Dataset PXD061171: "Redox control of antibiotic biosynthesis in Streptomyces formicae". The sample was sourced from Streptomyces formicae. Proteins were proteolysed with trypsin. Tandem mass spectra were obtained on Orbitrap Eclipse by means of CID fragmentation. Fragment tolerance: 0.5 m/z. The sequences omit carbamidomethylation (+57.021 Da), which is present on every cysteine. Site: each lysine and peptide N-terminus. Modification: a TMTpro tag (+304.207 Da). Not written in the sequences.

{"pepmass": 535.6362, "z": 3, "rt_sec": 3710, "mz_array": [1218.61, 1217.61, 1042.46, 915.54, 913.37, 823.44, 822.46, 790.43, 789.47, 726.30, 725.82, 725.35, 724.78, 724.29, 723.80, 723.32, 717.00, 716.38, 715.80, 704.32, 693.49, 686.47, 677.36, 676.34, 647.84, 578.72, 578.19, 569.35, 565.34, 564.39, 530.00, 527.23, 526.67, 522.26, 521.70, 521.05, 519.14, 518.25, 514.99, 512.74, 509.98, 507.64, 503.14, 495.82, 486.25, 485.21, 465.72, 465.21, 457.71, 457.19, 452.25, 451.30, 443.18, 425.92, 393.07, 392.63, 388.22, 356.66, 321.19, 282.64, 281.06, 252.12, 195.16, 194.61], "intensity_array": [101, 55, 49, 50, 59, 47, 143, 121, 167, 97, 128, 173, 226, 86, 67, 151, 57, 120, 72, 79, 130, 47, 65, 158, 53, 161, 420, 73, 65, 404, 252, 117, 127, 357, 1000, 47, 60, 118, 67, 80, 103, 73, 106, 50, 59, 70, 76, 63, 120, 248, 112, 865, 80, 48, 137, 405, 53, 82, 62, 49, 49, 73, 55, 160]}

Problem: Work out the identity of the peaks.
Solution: y3++ at 194.61 | y4++ at 252.12 | y3+ at 388.22 | b5++ at 451.30 | y8++ at 465.21 | y4-H2O+ at 485.21 | y4+ at 503.14 | b3+ at 676.34 | b3+ M+1 at 677.36 | b10++ at 716.38 | b4+ at 789.47 | b8+ at 1217.61

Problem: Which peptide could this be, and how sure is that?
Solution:
1. ELEIIAEDGRR, secure

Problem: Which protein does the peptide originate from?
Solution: RNA polymerase sigma factor SigA (sigA, A0A291QGY4), residues 264 to 274.

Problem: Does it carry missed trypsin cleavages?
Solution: The chain stayed uncut after R10, which makes 1.

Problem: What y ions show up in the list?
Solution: y3, y4 and y8.